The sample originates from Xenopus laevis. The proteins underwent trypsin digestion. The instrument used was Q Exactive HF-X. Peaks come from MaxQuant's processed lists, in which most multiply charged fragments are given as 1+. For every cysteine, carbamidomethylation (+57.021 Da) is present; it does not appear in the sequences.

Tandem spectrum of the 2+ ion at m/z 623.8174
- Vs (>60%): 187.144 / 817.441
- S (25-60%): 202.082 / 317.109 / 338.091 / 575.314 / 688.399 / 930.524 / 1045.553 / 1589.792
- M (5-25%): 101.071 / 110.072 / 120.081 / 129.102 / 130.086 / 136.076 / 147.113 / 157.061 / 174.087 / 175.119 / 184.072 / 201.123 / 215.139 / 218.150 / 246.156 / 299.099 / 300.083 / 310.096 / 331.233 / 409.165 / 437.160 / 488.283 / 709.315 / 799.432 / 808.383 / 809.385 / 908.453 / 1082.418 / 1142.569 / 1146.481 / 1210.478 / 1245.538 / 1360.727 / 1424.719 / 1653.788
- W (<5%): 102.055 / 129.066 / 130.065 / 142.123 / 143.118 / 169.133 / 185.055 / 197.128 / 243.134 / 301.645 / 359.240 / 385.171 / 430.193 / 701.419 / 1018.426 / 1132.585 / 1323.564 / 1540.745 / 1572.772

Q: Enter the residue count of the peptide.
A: 11 residues long.

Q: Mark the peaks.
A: 102.055 -> Imm-E, 174.087 -> a2, 175.119 -> y1, 184.072 -> b2-H2O, 185.055 -> b2-NH3, 201.123 -> int(LS), 202.082 -> b2, 215.139 -> int(IE-CO), 243.134 -> int(IE), 246.156 -> y2, 299.099 -> b3-H2O, 300.083 -> b3-NH3, 317.109 -> b3, 359.240 -> y3, 430.193 -> b4, 488.283 -> y4, 575.314 -> y5, 688.399 -> y6, 799.432 -> y7-H2O, 817.441 -> y7, 930.524 -> y8, 1045.553 -> y9, 1132.585 -> y10

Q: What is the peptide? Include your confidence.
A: NSDIELSEIAR [0.99]